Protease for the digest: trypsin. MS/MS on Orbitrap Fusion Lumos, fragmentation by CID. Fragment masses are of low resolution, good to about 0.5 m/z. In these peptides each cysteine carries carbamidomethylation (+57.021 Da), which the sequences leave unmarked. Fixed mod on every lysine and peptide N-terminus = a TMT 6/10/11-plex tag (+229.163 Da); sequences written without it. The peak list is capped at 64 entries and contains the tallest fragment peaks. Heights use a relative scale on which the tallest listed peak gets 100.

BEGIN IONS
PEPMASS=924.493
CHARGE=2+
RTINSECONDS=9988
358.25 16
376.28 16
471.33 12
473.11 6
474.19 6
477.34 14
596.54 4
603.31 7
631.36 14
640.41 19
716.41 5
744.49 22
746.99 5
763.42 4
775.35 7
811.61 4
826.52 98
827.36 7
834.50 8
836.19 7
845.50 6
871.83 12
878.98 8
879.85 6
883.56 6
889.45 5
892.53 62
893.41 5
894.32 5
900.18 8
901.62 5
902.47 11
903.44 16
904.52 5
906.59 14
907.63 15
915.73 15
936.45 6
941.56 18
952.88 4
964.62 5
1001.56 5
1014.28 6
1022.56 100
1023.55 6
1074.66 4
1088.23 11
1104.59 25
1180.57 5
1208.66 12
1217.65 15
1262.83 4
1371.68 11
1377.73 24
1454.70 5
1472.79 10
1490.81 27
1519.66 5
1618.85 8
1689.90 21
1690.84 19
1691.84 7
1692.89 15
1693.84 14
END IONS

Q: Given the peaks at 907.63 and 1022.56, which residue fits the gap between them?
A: Spacing 114.93 -> aspartate (D), residue mass 115.03.

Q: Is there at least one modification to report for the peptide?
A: No.

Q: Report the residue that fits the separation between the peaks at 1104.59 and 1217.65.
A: Subtraction gives 113.06, which matches the residue mass of leucine or isoleucine (L/I) (113.08).

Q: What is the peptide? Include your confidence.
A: QLCLYDWYTK - confident

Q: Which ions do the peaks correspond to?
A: 1022.56 is b(6)+ | 826.52 is y(4)+ | 1490.81 is y(9)+ | 1104.59 is y(6)+ | 1377.73 is y(8)+ | 744.49 is b(4)+ | 640.41 is y(3)+ | 941.56 is y(5)+ | 376.28 is y(1)+ | 358.25 is b(1)+ | 915.73 is precursor-H2O++ | 907.63 is b(5)+ | 1217.65 is y(7)+ | 631.36 is b(3)+ | 477.34 is y(2)+ | 471.33 is b(2)+ | 1208.66 is b(7)+ | 1371.68 is b(8)+ | 1472.79 is b(9)+ | 603.31 is a(3)+ | 827.36 is y(4)+ M+1 | 1023.55 is b(6)+ M+1 | 716.41 is a(4)+ | 889.45 is b(5)-H2O+ | 1454.70 is b(9)-H2O+ | 1180.57 is a(7)+

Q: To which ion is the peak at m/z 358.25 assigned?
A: The identity of the m/z 358.25 peak is b(1)+: the first residue (Q), charge 1+.

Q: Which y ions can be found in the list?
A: y1, y2, y3, y4, y5, y6, y7, y8 and y9.

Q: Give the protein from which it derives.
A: Acylamino-acid-releasing enzyme (APEH, P13798), residues 330 to 339.

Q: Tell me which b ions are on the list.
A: b1, b2, b3, b4, b5, b6, b7, b8 and b9.